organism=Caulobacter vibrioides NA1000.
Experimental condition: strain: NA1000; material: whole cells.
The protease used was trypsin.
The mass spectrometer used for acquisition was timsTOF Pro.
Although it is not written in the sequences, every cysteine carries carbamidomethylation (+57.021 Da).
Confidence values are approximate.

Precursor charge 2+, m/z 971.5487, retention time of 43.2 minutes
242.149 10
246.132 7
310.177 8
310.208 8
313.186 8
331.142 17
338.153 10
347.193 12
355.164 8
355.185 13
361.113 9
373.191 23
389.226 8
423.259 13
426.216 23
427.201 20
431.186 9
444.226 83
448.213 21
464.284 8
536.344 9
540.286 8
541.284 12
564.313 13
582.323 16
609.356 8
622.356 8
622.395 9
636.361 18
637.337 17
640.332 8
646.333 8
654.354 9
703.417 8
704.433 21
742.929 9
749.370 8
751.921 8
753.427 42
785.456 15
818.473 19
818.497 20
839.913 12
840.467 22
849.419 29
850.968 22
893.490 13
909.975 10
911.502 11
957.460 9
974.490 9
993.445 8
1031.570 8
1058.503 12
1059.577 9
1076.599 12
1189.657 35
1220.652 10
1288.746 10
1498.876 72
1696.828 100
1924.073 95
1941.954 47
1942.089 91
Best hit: QIMAPIVSANVNPALLYK
Conf.: 0.99
Could also be: none
PTMs: none | Intensity explained: 53% | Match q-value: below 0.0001 | Observed mass: 1941.083 Da
Labelled peaks: y2 310.177, y3 423.259, y4 536.344, y6 704.433, y7 818.473, y9 1031.570, y11 1189.657, y12 1288.746, y14 1498.876, y15++ 785.456, y16++ 850.968, b2 242.149, b3 373.191, b4 444.226, b5 541.284, b6 654.354, b7 753.427, b8 840.467, b9 911.502, b3-H2O 355.185, b4-H2O 426.216, b4-NH3 427.201, b6-H2O 636.361, b6-NH3 637.337, b9-H2O 893.490, b12-H2O 1220.652, precursor 1942.089, internal PIVSAN 582.323